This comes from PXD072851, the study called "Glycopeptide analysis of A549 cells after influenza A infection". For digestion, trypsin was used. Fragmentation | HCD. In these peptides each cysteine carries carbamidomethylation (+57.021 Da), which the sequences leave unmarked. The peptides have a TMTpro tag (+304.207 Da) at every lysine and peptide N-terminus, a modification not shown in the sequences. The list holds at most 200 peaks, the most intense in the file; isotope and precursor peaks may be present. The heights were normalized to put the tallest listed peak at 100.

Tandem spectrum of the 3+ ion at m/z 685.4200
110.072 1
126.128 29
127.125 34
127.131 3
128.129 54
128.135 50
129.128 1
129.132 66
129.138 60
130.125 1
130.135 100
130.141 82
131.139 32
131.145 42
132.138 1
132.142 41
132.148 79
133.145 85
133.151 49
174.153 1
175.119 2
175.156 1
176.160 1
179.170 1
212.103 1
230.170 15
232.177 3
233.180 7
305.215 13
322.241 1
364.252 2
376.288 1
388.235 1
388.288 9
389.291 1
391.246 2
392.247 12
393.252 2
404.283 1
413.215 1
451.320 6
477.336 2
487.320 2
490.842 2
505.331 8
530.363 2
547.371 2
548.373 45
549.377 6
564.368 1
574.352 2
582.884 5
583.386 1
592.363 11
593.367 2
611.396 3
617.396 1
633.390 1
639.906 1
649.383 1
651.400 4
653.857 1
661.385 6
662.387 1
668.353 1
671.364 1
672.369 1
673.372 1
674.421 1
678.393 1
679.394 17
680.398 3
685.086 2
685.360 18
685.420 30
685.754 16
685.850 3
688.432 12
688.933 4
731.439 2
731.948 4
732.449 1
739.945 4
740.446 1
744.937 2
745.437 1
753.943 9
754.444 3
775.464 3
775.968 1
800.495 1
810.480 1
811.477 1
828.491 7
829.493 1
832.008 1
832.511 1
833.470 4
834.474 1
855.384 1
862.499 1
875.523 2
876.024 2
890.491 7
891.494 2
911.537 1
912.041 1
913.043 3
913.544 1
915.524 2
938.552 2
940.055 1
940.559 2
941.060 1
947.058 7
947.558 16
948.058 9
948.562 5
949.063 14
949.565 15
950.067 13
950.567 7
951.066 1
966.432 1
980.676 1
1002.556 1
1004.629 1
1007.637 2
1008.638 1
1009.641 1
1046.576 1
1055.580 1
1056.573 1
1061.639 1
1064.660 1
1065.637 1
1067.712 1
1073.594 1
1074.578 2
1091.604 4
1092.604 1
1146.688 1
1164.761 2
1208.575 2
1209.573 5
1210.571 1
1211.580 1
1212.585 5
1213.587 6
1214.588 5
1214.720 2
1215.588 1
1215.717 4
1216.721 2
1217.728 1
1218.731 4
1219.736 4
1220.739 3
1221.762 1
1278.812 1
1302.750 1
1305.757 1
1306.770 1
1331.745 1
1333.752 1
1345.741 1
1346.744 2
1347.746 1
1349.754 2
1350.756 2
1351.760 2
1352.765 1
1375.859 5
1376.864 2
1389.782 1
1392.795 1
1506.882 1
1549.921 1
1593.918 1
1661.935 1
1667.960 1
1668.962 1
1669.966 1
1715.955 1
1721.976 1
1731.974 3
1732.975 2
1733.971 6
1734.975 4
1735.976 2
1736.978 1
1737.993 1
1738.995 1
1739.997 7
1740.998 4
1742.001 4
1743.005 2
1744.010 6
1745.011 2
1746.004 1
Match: SLSSPGGPSKPK
Estimated probability: 99%
Mods: only the fixed ones
Precursor error: +1.4 ppm
Cleavages seen: 11 of 11
Protein match: Tether containing UBX domain for GLUT4 (ASPSCR1, Q9BZE9)
Taxon: Homo sapiens
Neutral mass: 2053.238 Da
Fragment matches: 126.13 = reporter ion | 127.13 = reporter ion | 127.13 = reporter ion | 128.13 = reporter ion | 128.14 = reporter ion | 129.13 = reporter ion | 129.13 = reporter ion | 129.14 = reporter ion | 130.14 = reporter ion | 130.14 = reporter ion | 131.14 = reporter ion | 131.15 = reporter ion | 132.14 = reporter ion | 132.14 = reporter ion | 132.15 = reporter ion | 133.15 = reporter ion | 133.15 = reporter ion | 212.10 = internal-PGG | 305.22 = intact tag | 364.25 = a(1) | 392.25 = b(1) | 393.25 = b(1)+i | 451.32 = y(1) | 477.34 = a(2) | 487.32 = b(2)-H2O | 490.84 = y(3)^2 | 505.33 = b(2) | 530.36 = y(2)-H2O | 548.37 = y(2) | 549.38 = y(2)+i | 564.37 = a(3) | 574.35 = b(3)-H2O | 582.88 = y(5)^2 | 583.39 = y(5)^2+i | 592.36 = b(3) | 593.37 = b(3)+i | 611.40 = y(6)^2 | 617.40 = internal-PSK | 639.91 = y(7)^2 | 651.40 = a(4) | 661.39 = b(4)-H2O | 662.39 = b(4)-H2O+i | 674.42 = internal-GPSK | 679.39 = b(4) | 680.40 = b(4)+i | 685.42 = precursor^3 | 685.75 = precursor^3+i | 688.43 = y(8)^2 | 688.93 = y(8)^2+i | 731.95 = y(9)^2 | 732.45 = y(9)^2+i | 744.94 = b(10)-H2O^2 | 745.44 = b(10)-H2O^2+i | 753.94 = b(10)^2 | 754.44 = b(10)^2+i | 775.46 = y(10)^2 | 775.97 = y(10)^2+i | 828.49 = internal-PGGPSK | 829.49 = internal-PGGPSK+i | 832.01 = y(11)^2 | 832.51 = y(11)^2+i | 833.47 = b(6) | 834.47 = b(6)+i | 862.50 = a(7) | 890.49 = b(7) | 891.49 = b(7)+i | 980.68 = y(3) | 1046.58 = a(9) | 1056.57 = b(9)-H2O | 1067.71 = y(4) | 1074.58 = b(9) | 1164.76 = y(5) | 1278.81 = y(7) | 1375.86 = y(8) | 1376.86 = y(8)+i | 1506.88 = b(10) | 1549.92 = y(10)